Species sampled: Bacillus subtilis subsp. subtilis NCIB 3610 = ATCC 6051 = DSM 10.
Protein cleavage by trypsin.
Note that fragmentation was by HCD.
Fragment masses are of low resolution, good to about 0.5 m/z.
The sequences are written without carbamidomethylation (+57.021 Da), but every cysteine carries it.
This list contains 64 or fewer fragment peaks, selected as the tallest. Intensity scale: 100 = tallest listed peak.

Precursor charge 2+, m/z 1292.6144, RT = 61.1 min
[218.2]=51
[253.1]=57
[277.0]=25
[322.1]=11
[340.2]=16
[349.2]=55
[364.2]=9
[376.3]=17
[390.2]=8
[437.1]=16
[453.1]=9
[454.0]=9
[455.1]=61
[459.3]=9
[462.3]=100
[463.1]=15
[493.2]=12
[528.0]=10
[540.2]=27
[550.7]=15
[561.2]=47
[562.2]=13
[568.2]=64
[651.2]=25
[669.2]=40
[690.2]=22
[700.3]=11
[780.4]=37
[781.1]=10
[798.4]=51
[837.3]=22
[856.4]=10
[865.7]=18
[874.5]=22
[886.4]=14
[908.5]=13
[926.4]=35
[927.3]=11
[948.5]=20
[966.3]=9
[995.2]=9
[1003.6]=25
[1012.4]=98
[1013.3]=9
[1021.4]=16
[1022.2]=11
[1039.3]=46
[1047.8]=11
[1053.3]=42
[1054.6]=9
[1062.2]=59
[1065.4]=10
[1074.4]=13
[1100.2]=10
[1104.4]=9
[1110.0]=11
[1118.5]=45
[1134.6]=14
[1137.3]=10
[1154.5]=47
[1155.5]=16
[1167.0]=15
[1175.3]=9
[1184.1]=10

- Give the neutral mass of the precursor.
  In daltons, 2583.214, from (m/z − 1.00728) × 2.

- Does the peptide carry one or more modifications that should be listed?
  No, nothing to report.

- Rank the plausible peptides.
  DHSDLTEKLDTEFSEFEVLMAK - 0.99

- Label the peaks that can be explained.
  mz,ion
218.2,y2
253.1,b2
322.1,b3-18
340.2,b3
349.2,y3
437.1,b4-18
455.1,b4
462.3,y4
463.1,y4 iso1
540.2,a5
561.2,y5
562.2,y5 iso1
568.2,b5
651.2,b6-18
669.2,b6
690.2,y6
780.4,b7-18
798.4,b7
837.3,y7
926.4,b8
927.3,b8 iso1
966.3,y8
1012.4,b17^2
1021.4,b9-18
1022.2,b9-18 iso1
1039.3,b9
1053.3,y9
1062.2,b18^2
1118.5,b19^2
1137.3,b10-17
1154.5,b10
1155.5,b10 iso1

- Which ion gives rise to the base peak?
  The signal at m/z 462.3 corresponds to y4, namely the last 4 residues (LMAK), charge 1+.

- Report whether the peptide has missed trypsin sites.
  It contains 1, located after K8.

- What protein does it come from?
  Iron uptake system component EfeM (efeM, P39596), residues 324 to 345.

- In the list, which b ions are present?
  b2, b3, b4, b5, b6, b7, b8, b9, b10, b17, b18 and b19.